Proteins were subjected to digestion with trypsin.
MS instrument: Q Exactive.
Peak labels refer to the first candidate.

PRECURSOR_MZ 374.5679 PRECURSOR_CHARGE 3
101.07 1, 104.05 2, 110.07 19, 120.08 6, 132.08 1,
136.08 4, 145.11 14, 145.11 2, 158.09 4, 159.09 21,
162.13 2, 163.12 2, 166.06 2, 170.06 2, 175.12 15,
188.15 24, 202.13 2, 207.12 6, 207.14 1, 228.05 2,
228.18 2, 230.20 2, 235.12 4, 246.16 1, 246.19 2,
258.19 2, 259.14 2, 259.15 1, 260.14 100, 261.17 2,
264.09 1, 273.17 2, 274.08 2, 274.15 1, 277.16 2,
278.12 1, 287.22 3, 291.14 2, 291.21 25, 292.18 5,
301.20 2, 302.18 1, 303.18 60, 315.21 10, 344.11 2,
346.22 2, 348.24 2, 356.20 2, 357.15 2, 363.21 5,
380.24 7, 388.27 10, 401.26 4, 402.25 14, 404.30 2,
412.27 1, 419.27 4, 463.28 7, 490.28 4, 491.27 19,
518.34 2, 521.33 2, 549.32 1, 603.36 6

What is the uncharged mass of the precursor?
A neutral mass of 1120.682 Da follows from (m/z − 1.00728) × 3.

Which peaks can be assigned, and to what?
  291.21 y(1)
  419.27 y(2)
  518.34 y(3)
  292.18 b(1)
  363.21 b(2)
  491.27 b(3)
  401.26 y(2)-H2O
  402.25 y(2)-NH3
  463.28 a(3)
  101.07 imm. Q
  120.08 imm. F
  145.11 cleaved tag

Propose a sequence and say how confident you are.
(+144.10)-FAQIVQK(+144.10) 98%

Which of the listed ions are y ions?
y1, y2 and y3.

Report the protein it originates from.
Mitochondrial import inner membrane translocase subunit Tim8 B (Timm8b, P62077), residues 74 to 80.

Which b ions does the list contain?
b1, b2 and b3.

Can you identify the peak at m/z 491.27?
Ion b(3) is the peak at m/z 491.27: the first 3 residues (FAQ), charge 1+.